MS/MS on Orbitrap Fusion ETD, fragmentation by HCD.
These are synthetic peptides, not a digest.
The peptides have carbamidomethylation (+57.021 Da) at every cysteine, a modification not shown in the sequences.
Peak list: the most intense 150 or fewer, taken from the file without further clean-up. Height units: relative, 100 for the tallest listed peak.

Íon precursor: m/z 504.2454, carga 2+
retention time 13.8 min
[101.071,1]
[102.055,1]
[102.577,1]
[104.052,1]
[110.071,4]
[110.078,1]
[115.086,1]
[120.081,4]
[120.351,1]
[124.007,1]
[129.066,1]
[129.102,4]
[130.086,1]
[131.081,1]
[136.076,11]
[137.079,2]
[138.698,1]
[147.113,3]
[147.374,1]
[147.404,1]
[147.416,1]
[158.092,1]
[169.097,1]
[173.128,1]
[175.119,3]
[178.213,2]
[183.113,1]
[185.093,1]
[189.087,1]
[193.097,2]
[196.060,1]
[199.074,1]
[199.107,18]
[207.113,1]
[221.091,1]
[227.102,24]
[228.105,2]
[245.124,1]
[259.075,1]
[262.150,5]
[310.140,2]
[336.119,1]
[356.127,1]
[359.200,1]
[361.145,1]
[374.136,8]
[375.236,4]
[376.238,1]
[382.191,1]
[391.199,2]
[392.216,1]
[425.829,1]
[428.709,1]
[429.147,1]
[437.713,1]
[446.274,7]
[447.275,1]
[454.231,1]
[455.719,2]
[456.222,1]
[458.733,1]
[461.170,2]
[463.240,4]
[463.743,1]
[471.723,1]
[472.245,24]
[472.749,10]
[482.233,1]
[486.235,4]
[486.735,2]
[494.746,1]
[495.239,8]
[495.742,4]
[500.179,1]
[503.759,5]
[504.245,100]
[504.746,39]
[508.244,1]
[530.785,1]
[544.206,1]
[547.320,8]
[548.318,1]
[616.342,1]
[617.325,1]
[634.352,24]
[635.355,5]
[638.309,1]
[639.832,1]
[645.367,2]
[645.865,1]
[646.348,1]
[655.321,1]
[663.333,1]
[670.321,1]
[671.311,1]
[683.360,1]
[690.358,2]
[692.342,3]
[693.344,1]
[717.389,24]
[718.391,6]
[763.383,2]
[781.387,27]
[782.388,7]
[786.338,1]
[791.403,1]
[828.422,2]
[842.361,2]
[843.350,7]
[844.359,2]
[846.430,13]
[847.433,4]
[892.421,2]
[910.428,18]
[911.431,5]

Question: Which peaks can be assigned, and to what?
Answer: 102.055 -> imm(E), 104.052 -> imm(M), 158.092 -> y1-NH3, 175.119 -> y1, 189.087 -> ST internal, 199.107 -> a2, 227.102 -> b2, 228.105 -> b2 13C, 245.124 -> y2-NH3, 262.150 -> y2, 310.140 -> b3-CH4SO, 336.119 -> M(+15.99)ST internal, 356.127 -> b3-H2O, 359.200 -> y7-CH4SO 2+, 374.136 -> b3, 375.236 -> y3, 376.238 -> y3 13C, 382.191 -> y7-H2O 2+, 391.199 -> y7 2+, 446.274 -> y4, 447.275 -> y4 13C, 455.719 -> y8 2+, 456.222 -> y8 2+ 13C, 461.170 -> b4, 472.245 -> parent-CH4SO 2+, 472.749 -> parent-CH4SO 2+ 13C, 495.239 -> parent-H2O 2+, 495.742 -> parent-H2O 2+ 13C, 504.245 -> parent 2+, 504.746 -> parent 2+ 13C, 544.206 -> b5-H2O, 547.320 -> y5, 548.318 -> y5 13C, 616.342 -> y6-H2O, 617.325 -> y6-NH3, 634.352 -> y6, 635.355 -> y6 13C, 717.389 -> y7-CH4SO, 718.391 -> y7-CH4SO 13C, 763.383 -> y7-H2O, 781.387 -> y7, 782.388 -> y7 13C, 846.430 -> y8-CH4SO, 847.433 -> y8-CH4SO 13C, 892.421 -> y8-H2O, 910.428 -> y8, 911.431 -> y8 13C

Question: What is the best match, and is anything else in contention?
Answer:
1) PEM(+15.99)STALSR, 99%